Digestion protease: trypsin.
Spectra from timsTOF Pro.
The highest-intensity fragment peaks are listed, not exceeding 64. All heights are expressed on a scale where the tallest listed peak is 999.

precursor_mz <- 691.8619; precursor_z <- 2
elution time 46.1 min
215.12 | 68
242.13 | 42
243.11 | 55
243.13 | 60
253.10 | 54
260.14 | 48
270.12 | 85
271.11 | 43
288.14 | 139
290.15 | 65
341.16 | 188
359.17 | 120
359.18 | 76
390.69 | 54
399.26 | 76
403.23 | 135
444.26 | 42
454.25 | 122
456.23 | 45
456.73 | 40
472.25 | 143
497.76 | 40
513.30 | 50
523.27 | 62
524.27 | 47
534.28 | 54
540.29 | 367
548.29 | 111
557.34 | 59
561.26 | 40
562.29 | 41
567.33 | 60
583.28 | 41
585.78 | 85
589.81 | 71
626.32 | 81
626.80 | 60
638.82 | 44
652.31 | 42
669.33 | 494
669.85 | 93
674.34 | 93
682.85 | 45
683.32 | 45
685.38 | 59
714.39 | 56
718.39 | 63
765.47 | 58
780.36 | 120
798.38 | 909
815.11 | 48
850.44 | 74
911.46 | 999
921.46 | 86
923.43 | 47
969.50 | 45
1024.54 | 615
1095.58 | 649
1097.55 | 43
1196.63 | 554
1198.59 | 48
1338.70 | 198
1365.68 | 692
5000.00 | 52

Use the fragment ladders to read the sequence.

The precursor ion at m/z 691.8619 carries charge 2+, so its neutral mass is 1381.709 Da.

y ladder (C-terminus first), start = water + proton (19.018):
y2 290.15: +271.13 = a mass that would fit D + R
y3 403.23: +113.08 = L/I
y4 540.29: +137.06 = H
y5 669.33: +129.04 = E
y6 798.38: +129.05 = E
y7 911.46: +113.08 = L/I
y8 1024.54: +113.08 = L/I
y9 1095.58: +71.04 = A
y10 1196.63: +101.05 = T
Subtracting the last y ion from MH+: 186.09 = W

b series, read from the N-terminus, starting from a proton (1.007):
b2 288.14: +287.13 = a mass that would fit M + R, or T + W
b3 359.17: +71.03 = A
b4 472.25: +113.08 = L/I
b6 714.39: +242.14 = a mass that would fit E + L/I, or K + N

Together the steps give WTALLEEHL<gap 271.13>, with each open stretch written as its mass. L stands for leucine or isoleucine, which have the same mass.

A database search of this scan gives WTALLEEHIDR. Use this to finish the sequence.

The gap of 271.13 is DR, calculated 271.128.
Calculated mass 1381.699 Da; observed 1381.709 Da.

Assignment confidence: almost certain, 99%
Labelled peaks:
| m/z | ion |
|---|---|
| 260.14 | a2 |
| 270.12 | b2-H2O |
| 288.14 | b2 |
| 290.15 | y2 |
| 341.16 | b3-H2O |
| 359.17 | b3 |
| 390.69 | y6-H2O++ |
| 399.26 | int TALL |
| 403.23 | y3 |
| 444.26 | a4 |
| 454.25 | b4-H2O |
| 456.23 | y7++ |
| 472.25 | b4 |
| 540.29 | y4 |
| 548.29 | y9++ |
| 567.33 | b5-H2O |
| 589.81 | y10-H2O++ |
| 652.31 | y5-NH3 |
| 669.33 | y5 |
| 682.85 | precursor-H2O++ |
| 714.39 | b6 |
| 780.36 | y6-H2O |
| 798.38 | y6 |
| 911.46 | y7 |
| 1024.54 | y8 |
| 1095.58 | y9 |
| 1196.63 | y10 |